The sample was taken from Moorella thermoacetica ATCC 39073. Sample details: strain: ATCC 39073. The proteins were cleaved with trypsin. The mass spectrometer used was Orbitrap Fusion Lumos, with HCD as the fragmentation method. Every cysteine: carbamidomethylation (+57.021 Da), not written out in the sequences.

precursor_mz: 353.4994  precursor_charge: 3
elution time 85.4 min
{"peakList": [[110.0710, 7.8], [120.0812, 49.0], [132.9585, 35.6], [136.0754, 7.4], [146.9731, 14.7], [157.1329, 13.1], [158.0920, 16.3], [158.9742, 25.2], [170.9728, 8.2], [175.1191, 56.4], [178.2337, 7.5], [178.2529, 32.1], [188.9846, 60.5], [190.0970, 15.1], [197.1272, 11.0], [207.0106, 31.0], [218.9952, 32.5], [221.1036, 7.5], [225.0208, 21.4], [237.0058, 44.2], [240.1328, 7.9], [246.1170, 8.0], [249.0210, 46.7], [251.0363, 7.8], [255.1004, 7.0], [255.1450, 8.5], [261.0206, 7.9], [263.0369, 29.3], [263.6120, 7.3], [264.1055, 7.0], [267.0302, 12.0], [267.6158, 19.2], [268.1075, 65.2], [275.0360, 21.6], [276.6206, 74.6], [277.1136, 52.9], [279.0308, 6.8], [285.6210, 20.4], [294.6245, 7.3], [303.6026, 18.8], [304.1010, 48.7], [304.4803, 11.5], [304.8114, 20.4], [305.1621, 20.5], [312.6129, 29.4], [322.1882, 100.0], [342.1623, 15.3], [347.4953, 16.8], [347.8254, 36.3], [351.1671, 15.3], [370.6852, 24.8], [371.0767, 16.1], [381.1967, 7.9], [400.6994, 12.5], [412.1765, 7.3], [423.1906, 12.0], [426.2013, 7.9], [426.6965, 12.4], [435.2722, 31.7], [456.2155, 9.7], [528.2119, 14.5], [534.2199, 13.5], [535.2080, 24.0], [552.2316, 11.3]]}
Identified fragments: y1 175.1191, y2 322.1882, y3 435.2722, y4²⁺ 294.6245, y5²⁺ 351.1671, y6²⁺ 400.6994, y1-NH3 158.0920, y2-NH3 305.1621, y4-H2O²⁺ 285.6210, y5-H2O²⁺ 342.1623, y7-H2O²⁺ 456.2155, precursor-H2O³⁺ 347.4953, precursor-NH3³⁺ 347.8254, imm F 120.0812
Peptide call: EEVLDIFR with a calcium ion in place of two protons (+37.947 Da); the site is not settled (prob. 90%)
Measured neutral mass: 1057.476 Da